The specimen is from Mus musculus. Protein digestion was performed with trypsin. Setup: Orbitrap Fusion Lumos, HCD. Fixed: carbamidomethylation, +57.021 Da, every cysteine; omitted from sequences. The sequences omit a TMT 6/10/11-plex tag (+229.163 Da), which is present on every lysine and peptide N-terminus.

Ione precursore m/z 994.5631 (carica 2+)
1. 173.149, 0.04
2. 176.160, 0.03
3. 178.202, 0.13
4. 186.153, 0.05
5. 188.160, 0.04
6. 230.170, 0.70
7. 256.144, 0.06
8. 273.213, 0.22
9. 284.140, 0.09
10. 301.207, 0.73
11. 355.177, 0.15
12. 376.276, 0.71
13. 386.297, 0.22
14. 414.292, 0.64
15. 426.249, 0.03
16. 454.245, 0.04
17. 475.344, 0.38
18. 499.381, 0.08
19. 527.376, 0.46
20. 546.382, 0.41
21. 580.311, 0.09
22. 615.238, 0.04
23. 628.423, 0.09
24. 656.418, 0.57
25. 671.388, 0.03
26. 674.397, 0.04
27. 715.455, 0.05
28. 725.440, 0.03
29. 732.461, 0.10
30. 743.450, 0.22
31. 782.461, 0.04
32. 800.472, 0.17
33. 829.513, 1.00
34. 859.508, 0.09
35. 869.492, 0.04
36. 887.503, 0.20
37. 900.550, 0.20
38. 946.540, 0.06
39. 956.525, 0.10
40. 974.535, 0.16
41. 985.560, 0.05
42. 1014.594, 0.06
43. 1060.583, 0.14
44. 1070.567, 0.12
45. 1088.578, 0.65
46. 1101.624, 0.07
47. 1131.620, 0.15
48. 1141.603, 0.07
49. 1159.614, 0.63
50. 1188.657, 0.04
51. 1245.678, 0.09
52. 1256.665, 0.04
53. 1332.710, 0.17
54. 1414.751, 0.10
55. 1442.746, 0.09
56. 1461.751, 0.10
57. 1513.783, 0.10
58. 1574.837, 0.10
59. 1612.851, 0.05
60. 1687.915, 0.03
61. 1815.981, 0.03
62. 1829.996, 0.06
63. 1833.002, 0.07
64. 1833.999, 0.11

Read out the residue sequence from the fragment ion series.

Precursor neutral mass is 1987.112 Da (m/z 994.5631, charge state 2+).

y ions: C-terminus first, starting mass water plus a proton (19.018):
y1 376.276: +357.258 = K(+229.16)
y2 475.344: +99.068 = V
y3 546.382: +71.038 = A
y4 732.461: +186.079 = W
y5 829.513: +97.052 = P
y6 900.550: +71.037 = A
y7 1014.594: +114.044 = N
y8 1101.624: +87.030 = S
y9 1188.657: +87.033 = S
y10 1245.678: +57.021 = G
y11 1332.710: +87.032 = S
y12 1461.751: +129.041 = E
y13 1574.837: +113.086 = L/I
y14 1687.915: +113.078 = L/I
Gap between the last y ion and the whole peptide (MH+): 300.20 = A with the terminal +229.16

Series: b; read from: N-terminus; start: a proton (1.007):
b1 301.207: +300.200 = A with the terminal +229.16
b2 414.292: +113.085 = L/I
b3 527.376: +113.084 = L/I
b4 656.418: +129.042 = E
b5 743.450: +87.032 = S
b6 800.472: +57.022 = G
b7 887.503: +87.031 = S
b8 974.535: +87.032 = S
b9 1088.578: +114.043 = N
b10 1159.614: +71.036 = A
b11 1256.665: +97.051 = P
b12 1442.746: +186.081 = W
b13 1513.783: +71.037 = A
b14 1612.851: +99.068 = V
From the last b ion to the whole peptide (MH+ - H2O): 357.26 = K(+229.16)

The matched peptide reads AILESGSSNAPWAVK and has a calculated mass of 1987.114 Da. The masses do not tell L from I, so that choice is not read from the ladders.

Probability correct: 99%
Labelled peaks:
tag ion	230.170
int. PW-CO	256.144
a1	273.213
int. PW	284.140
b1	301.207
int. APW	355.177
y1	376.276
a2	386.297
b2	414.292
int. PWAV	454.245
y2	475.344
a3	499.381
b3	527.376
y3	546.382
a4	628.423
b4	656.418
a5	715.455
b5-H2O	725.440
y4	732.461
b5	743.450
b6-H2O	782.461
b6	800.472
y5	829.513
a7	859.508
b7-H2O	869.492
b7	887.503
y6	900.550
a8	946.540
b8-H2O	956.525
b8	974.535
precursor-H2O++	985.560
y7	1014.594
a9	1060.583
b9-H2O	1070.567
b9	1088.578
y8	1101.624
a10	1131.620
b10-H2O	1141.603
b10	1159.614
y9	1188.657
y10	1245.678
b11	1256.665
y11	1332.710
a12	1414.751
b12	1442.746
y12	1461.751
b13	1513.783
y13	1574.837
b14	1612.851
y14	1687.915